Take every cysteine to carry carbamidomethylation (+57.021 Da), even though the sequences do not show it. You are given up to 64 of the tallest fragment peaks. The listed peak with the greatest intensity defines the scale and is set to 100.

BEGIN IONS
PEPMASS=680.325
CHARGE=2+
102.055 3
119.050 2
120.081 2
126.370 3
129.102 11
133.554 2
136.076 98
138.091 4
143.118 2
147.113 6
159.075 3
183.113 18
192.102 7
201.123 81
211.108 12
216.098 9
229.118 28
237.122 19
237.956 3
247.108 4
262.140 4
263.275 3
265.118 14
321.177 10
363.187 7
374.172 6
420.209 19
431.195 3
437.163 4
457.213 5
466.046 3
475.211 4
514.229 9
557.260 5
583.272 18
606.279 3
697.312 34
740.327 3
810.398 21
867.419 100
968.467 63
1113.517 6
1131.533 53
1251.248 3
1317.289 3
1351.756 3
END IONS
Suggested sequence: EVYTGLNYGTDK 99%
Mods: none
Molecular formula: C60H90N14O22
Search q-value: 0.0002
Precursor neutral mass: 1358.635 Da
Order taken from the database: E1-V2
Annotation: y1 147.113, y2 262.140, y3 363.187, y4 420.209, y5 583.272, y6 697.312, y7 810.398, y8 867.419, y9 968.467, y10 1131.533, b2 229.118, y1-H2O 129.102, y10-H2O 1113.517, y10-H2O^2 557.260, b2-H2O 211.108, b3-H2O 374.172, a1 102.055, a2 201.123, internal-TG 159.075, internal-YT-CO 237.122, internal-YT-H2O 247.108, internal-YT 265.118, internal-YGTD 437.163, immonium Y 136.076

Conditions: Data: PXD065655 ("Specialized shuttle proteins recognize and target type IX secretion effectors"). The sample was sourced from Flavobacterium johnsoniae. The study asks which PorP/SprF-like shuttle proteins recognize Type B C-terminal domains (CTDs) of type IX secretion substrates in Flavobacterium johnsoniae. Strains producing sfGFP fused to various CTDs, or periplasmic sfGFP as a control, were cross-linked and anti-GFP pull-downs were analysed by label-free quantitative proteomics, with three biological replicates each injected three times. Sample details: strain: CJ1827 (streptomycin-resistant derivative of ATCC 17061); material: cell lysate; medium: Casitone Yeast Extract (CYE); extract: anti-GFP co-immunoprecipitation after DSSO cross-linking. Protease used: trypsin. Source instrument: Q Exactive Plus. Peaks come from MaxQuant's processed lists, in which most multiply charged fragments are given as 1+.